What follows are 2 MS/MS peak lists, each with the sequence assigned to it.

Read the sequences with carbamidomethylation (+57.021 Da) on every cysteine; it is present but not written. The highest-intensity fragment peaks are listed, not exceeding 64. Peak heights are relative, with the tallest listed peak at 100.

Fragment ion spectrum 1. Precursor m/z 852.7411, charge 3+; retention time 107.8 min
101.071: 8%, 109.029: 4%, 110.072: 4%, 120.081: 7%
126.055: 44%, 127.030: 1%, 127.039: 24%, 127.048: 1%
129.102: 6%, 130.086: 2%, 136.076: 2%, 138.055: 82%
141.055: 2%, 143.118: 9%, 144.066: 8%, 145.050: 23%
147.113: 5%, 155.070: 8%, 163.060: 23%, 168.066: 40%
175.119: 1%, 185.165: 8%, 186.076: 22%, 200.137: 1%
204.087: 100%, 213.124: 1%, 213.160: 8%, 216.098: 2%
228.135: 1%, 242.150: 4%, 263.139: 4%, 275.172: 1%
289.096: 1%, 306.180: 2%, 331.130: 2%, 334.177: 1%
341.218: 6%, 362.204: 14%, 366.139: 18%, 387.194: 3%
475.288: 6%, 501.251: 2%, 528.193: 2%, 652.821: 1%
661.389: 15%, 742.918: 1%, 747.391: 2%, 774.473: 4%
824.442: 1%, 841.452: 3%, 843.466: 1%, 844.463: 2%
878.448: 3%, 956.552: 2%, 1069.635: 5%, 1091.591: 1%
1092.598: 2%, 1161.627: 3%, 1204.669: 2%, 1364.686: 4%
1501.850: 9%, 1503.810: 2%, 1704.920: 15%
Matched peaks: 147.11 y1 +K, 275.17 y2 +Q, 362.20 y3 +S, 475.29 y4 +L, 661.39 y6 +SV, 774.47 y7 +I, 1161.63 y10 +CLN, 213.16 b2 +VL, 341.22 b3 +Q, 501.25 b4 +C, 129.10 y1-H2O, 130.09 y1-NH3, 824.44 b7-NH3, 185.17 a2, 138.06 oxonium HexNAc fragment, 144.07 oxonium HexNAc fragment, 168.07 oxonium HexNAc-2H2O, 186.08 oxonium HexNAc-H2O, 204.09 oxonium HexNAc, 366.14 oxonium HexHexNAc, 528.19 oxonium Hex2HexNAc, 1501.85 Y0, 1704.92 Y1, 216.10 internal SQ, 228.14 internal LN, 242.15 internal LQ, 289.10 internal QC, 101.07 imm(Q)
Likeliest peptide: VLQCLN[Glycan:HexNAc2Hex4]ISVLSQK (prob. 90%)

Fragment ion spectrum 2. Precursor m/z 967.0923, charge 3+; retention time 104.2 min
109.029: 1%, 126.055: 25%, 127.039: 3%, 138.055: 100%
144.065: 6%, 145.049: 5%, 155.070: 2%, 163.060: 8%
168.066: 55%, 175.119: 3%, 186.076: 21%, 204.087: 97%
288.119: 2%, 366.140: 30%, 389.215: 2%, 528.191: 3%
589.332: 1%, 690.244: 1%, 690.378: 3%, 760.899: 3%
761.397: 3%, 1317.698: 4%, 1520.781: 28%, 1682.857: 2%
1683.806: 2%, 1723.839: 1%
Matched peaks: 175.12 y1 +R, 389.22 y3 +VD, 589.33 y5 +SI, 690.38 y6 +T, 288.12 b3 +TGE, 138.06 oxonium HexNAc fragment, 144.07 oxonium HexNAc fragment, 168.07 oxonium HexNAc-2H2O, 186.08 oxonium HexNAc-H2O, 204.09 oxonium HexNAc, 366.14 oxonium HexHexNAc, 528.19 oxonium Hex2HexNAc, 760.90 Y1(2+), 1317.70 Y0, 1520.78 Y1, 761.40 Y1(2+)+i
Likeliest peptide: TGEIN[Glycan:HexNAc3Hex6]ITSIVDR (prob. 90%)

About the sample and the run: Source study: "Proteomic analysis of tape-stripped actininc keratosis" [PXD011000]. The sample was obtained from Homo sapiens. Tape-stripped stratum corneum; RapiGest extraction with sonication and heating, TCEP reduction, iodoacetamide alkylation, trypsin digestion, Oasis HLB desalting; label-free LC-MS/MS on Q Exactive. Cleaved with trypsin. Instrument: Q Exactive; fragmentation: HCD.